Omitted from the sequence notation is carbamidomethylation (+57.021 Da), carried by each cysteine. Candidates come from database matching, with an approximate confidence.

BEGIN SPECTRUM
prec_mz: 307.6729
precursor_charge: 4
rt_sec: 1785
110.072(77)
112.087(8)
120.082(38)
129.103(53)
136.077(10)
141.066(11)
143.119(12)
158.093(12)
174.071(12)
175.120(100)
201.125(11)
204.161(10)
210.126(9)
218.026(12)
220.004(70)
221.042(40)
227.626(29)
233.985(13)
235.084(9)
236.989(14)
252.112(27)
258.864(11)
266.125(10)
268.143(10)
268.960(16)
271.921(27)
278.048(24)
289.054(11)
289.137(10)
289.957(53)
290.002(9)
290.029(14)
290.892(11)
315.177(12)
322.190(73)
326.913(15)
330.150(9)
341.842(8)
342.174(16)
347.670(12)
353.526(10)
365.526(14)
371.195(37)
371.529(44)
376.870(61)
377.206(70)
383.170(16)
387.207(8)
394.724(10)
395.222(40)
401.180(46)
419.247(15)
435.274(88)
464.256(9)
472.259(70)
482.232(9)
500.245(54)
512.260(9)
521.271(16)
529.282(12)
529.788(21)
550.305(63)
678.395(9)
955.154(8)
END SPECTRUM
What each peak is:
immonium H: 110.072
immonium R-NH3: 112.087
immonium F: 120.082
a2: 143.119
y1-NH3: 158.093
y1: 175.120
internal-NH: 252.112
internal-HQ: 266.125
y7+++: 315.177
y2: 322.190
y9+++: 376.870
y9+++ isotope: 377.206
y6-H2O++: 394.724
y6-NH3++: 395.222
y3: 435.274
y7++: 472.259
y8++: 529.282
y4: 550.305
y5: 678.395
Best match: VANHQKDLFR (99%)
Modified residues: none
Formula: C54H86N18O15
Explained intensity: 47%
Bonds covered: 8 of 9
Protein match: 7-dehydrocholesterol reductase (DHCR7, Q9UBM7)
Organism: Homo sapiens
Observed mass: 1226.662 Da

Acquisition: Material from Homo sapiens was analysed. Cleavage enzyme: trypsin. Acquired with HCD fragmentation.